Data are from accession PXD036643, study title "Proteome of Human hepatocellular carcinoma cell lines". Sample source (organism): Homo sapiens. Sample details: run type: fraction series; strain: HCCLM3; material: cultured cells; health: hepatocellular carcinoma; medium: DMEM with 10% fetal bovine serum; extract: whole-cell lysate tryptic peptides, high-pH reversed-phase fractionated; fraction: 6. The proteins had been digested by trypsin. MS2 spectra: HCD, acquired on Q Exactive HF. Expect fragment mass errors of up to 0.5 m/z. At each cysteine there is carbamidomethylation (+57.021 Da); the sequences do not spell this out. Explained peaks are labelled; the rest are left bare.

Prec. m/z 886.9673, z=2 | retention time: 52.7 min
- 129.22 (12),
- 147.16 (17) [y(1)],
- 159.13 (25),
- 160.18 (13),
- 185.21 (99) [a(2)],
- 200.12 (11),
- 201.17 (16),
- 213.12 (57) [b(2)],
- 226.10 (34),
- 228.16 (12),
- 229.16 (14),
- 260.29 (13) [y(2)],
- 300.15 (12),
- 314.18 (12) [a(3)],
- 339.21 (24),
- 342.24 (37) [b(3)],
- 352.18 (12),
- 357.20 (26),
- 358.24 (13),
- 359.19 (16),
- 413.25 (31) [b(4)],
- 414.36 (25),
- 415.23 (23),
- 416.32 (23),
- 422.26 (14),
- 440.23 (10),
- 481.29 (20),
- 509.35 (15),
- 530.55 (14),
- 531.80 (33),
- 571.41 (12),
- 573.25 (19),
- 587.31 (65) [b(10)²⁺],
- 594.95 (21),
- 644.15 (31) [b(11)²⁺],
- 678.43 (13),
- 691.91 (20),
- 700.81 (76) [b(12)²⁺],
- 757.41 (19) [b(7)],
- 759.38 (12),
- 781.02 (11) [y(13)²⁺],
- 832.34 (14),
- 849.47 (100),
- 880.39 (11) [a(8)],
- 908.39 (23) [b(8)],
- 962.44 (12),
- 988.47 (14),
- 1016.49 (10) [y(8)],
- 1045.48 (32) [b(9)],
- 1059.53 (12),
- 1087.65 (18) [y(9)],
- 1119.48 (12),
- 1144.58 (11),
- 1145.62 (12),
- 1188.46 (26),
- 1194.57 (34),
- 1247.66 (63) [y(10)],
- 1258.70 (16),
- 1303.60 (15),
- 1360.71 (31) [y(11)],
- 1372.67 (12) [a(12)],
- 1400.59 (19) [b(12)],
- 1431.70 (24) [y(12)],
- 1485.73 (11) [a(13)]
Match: LVEALCAEHQINLIK plus a sodium ion in place of a proton (+21.982 Da), site not determined (prob. 90%)